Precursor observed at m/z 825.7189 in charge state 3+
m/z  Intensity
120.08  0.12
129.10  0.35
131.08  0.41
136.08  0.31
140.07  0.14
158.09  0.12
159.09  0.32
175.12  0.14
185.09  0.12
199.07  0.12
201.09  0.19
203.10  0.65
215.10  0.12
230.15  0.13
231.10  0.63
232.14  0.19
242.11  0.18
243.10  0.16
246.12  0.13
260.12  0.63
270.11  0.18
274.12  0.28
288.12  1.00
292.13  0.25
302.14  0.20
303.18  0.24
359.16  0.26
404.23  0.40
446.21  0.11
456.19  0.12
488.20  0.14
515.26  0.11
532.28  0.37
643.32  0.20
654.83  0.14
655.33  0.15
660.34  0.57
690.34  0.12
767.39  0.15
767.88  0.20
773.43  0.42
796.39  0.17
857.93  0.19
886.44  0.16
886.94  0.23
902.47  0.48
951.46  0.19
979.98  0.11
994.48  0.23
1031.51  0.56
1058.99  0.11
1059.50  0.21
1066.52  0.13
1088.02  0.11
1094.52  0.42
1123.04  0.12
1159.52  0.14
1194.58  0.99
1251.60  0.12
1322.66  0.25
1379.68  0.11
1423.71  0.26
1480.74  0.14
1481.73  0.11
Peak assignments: y1 +R at 175.12, y2 +G at 232.14, y3 +A at 303.18, y4 +T at 404.23, y5 +Q at 532.28, y6 +Q at 660.34, y7 +L at 773.43, y8 +E at 902.47, y9 +E at 1031.51, y10 +Y at 1194.58, y11 +K at 1322.66, y12 +T at 1423.71, y14++ +YQ at 857.93, y16++ +SW at 994.48, y18++ +AE at 1094.52, b2 +(cam)-TE at 288.12, b3 +A at 359.16, b4 +E at 488.20, y1-NH3 at 158.09, y5-NH3 at 515.26, y6-NH3 at 643.32, y13-H2O++ at 767.39, y13-NH3++ at 767.88, b2-H2O at 270.11, a1 at 131.08, a2 at 260.12, internal EA at 201.09, internal TK at 230.15, internal SW-CO at 246.12, internal SW at 274.12, internal YQ at 292.13, imm Y at 136.08, imm W at 159.09
Proposed peptide: (cam)-TEAESWYQTKYEELQQTAGR (about even, 45%); or TE(cam)AESWYQTKYEELQQTAGR (less likely, 30%)

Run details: Taxon: Mus musculus. The sample: material: keratinocytes; genotype: Cre-inducible TurboID-MAP3K1 transgenic. Protease used: trypsin. Data were collected with HCD fragmentation on Orbitrap Eclipse.